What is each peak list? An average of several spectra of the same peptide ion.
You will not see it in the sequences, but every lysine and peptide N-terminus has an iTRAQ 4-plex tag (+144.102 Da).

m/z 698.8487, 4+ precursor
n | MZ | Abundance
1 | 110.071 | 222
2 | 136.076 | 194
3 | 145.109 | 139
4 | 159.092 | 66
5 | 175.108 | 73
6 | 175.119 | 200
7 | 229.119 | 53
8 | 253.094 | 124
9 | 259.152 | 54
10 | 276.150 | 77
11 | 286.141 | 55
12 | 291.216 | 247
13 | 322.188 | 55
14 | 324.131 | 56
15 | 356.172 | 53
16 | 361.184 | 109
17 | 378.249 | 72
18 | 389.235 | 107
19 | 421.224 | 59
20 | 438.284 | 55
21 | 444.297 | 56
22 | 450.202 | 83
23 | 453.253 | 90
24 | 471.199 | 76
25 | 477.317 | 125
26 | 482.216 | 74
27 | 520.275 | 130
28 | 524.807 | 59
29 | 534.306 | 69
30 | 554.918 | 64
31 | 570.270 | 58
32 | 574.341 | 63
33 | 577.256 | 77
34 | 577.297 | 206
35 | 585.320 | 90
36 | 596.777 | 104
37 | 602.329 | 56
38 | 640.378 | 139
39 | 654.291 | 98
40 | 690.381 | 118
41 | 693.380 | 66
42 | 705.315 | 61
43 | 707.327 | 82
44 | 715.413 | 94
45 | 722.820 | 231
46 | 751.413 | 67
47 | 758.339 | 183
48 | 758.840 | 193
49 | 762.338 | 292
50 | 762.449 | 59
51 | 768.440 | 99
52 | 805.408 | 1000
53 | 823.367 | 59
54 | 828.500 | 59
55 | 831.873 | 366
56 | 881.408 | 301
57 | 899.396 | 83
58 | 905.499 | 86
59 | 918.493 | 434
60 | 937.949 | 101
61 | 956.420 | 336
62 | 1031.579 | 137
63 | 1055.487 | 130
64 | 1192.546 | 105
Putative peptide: MLMGLDLLVFAHDHVGHGQSEGER [99%]
PTMs: only the fixed ones
Calculated mass: 2791.3656 Da
Intensity explained: 73%
Bond coverage: 21 of 23
Residues whose order the peaks leave open: S20-E21, G22-E23
Assigned peaks: 175.12 -> y1 +R | 361.18 -> y3 +GE | 577.26 -> y5 +SE | 705.32 -> y6 +Q | 762.34 -> y7 +G | 899.40 -> y8 +H | 450.20 -> y8(2+) | 956.42 -> y9 +G | 1055.49 -> y10 +V | 1192.55 -> y11 +H | 596.78 -> y11(2+) | 654.29 -> y12(2+) +D | 722.82 -> y13(2+) +H | 482.22 -> y13(3+) | 758.34 -> y14(2+) +A | 831.87 -> y15(2+) +F | 554.92 -> y15(3+) | 881.41 -> y16(2+) +V | 937.95 -> y17(2+) +L | 276.15 -> b1 +M | 389.24 -> b2 +L | 520.28 -> b3 +M | 577.30 -> b4 +G | 690.38 -> b5 +L | 805.41 -> b6 +D | 918.49 -> b7 +L | 1031.58 -> b8 +L | 823.37 -> y15-NH3(2+) | 229.12 -> internal-LD | 253.09 -> internal-HD | 286.14 -> internal-GLD | 324.13 -> internal-AHD | 356.17 -> internal-FAH | 471.20 -> internal-FAHD | 110.07 -> Imm-H | 145.11 -> tag ion | 758.84 -> y14(2+) 13C

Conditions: Taxon: Plasmodium falciparum. Fragmentation was carried out by HCD.